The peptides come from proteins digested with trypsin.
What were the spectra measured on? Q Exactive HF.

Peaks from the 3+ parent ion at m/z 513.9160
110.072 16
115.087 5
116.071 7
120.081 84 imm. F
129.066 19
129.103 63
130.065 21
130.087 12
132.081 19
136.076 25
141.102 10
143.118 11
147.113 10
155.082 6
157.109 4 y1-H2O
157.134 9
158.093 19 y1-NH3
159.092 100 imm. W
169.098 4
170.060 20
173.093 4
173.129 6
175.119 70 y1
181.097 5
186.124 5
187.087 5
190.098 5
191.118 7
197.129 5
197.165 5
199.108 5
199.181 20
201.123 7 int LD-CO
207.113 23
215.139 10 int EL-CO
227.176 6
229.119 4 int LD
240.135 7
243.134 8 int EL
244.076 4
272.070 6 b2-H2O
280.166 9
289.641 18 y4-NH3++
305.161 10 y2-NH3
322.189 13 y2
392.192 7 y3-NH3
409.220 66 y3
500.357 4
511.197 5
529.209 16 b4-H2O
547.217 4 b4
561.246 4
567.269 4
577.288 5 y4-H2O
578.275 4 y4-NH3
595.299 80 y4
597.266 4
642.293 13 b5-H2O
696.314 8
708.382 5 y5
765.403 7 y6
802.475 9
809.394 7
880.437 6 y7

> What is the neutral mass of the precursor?
Subtract 1.00728 from the m/z and multiply the result by 3: 1538.726 Da.

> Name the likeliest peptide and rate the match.
EC[Carbamidomethyl]KELDGLWSFR
Assignment confidence: 0.99